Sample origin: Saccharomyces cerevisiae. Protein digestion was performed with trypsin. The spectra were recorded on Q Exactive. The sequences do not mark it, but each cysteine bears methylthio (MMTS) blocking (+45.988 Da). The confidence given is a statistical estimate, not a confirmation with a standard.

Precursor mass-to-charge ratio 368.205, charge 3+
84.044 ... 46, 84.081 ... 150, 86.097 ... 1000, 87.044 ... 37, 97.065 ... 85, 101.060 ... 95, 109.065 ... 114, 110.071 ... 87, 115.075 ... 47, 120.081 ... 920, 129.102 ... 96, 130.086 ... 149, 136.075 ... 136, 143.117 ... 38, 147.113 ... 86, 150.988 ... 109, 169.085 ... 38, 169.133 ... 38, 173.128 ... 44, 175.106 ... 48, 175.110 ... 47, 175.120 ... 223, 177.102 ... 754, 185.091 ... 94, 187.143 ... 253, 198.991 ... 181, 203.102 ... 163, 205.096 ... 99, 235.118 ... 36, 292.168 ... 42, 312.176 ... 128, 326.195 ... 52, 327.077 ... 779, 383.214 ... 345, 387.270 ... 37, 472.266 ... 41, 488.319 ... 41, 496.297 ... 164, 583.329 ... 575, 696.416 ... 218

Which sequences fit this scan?
- GFTTISIAHR (confidence 0.99)

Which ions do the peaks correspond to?
L/I immonium (86.097); F immonium (120.081); a2 (177.102); y5 (583.329); y3 (383.214); y1 (175.120); y6 (696.416); y4 (496.297); int TT (203.102); y2 (312.176); b2 (205.096); int TT-18 (185.091); H immonium (110.071); int TT-28 (175.106); y5^2+ (292.168)

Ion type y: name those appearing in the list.
y1, y2, y3, y4, y5 and y6.

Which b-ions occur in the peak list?
b2.

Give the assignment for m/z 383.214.
The annotation at m/z 383.214 is y3, which stands for the last 3 residues (AHR), charge 1+.